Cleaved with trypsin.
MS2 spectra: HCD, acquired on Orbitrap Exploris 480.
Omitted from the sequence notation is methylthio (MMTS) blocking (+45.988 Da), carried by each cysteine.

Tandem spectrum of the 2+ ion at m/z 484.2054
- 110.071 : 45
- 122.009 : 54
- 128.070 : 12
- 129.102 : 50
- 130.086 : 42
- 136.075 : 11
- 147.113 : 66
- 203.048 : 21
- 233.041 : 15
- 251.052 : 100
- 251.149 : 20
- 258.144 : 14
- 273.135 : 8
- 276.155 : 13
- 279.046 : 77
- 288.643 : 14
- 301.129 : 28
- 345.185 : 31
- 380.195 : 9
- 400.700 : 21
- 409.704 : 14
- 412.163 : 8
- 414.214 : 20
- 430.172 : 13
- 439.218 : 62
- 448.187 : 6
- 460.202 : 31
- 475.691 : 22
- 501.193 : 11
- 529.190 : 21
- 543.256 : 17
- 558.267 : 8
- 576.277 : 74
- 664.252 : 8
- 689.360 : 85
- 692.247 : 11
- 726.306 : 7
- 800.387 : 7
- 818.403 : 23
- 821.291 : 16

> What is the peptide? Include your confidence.
CELHYEK (high, 99%)

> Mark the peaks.
110.071 imm(H), 122.009 a1, 129.102 y1-H2O, 130.086 y1-NH3, 136.075 imm(Y), 147.113 y1, 251.052 a2, 251.149 LH internal, 258.144 y2-H2O, 273.135 HY-CO internal, 276.155 y2, 279.046 b2, 288.643 y4^2, 301.129 HY internal, 345.185 y5^2, 380.195 ELH internal, 400.700 y6-H2O^2, 409.704 y6^2, 412.163 HYE-H2O internal, 414.214 LHY internal, 430.172 HYE internal, 439.218 y3, 475.691 p-NH3^2, 501.193 a4, 529.190 b4, 543.256 ELHY internal, 558.267 y4-H2O, 576.277 y4, 664.252 a5, 689.360 y5, 692.247 b5, 800.387 y6-H2O, 818.403 y6, 821.291 b6